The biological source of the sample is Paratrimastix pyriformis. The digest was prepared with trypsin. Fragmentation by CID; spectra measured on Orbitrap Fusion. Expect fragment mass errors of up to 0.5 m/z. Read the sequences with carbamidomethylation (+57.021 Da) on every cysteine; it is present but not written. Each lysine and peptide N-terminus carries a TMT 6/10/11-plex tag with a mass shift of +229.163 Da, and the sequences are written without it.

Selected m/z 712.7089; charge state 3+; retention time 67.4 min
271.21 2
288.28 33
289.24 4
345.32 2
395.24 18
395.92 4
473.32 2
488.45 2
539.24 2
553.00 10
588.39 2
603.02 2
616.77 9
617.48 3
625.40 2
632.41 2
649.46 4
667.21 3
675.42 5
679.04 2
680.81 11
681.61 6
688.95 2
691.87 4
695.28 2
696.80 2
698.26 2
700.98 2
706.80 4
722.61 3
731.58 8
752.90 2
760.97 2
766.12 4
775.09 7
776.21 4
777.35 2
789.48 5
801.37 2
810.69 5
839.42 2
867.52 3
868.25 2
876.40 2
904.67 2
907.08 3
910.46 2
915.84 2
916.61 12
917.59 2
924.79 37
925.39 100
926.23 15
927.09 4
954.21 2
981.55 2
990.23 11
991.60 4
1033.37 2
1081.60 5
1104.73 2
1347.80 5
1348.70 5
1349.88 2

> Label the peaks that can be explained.
mz,ion
288.28,y2 +LR
675.42,y7
1347.80,y12
789.48,b3 +SKD
395.24,b3²⁺
488.45,b4²⁺ +W
553.00,b5²⁺ +E
616.77,b6²⁺ +Q
680.81,b7²⁺ +Q
731.58,b8²⁺ +T
775.09,b9²⁺ +S
810.69,b10²⁺ +A
867.52,b12²⁺ +GG
925.39,b13²⁺ +D
981.55,b14²⁺ +L
271.21,y2-NH3
1348.70,y12 M+1

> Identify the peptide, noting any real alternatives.
SKDWEQQTSAGGDLR
Match confidence: 99%
Alternative assignments: n/a

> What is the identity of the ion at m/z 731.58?
Peak m/z 731.58 -> b8²⁺: the first 8 residues (SKDWEQQT), charge 2+.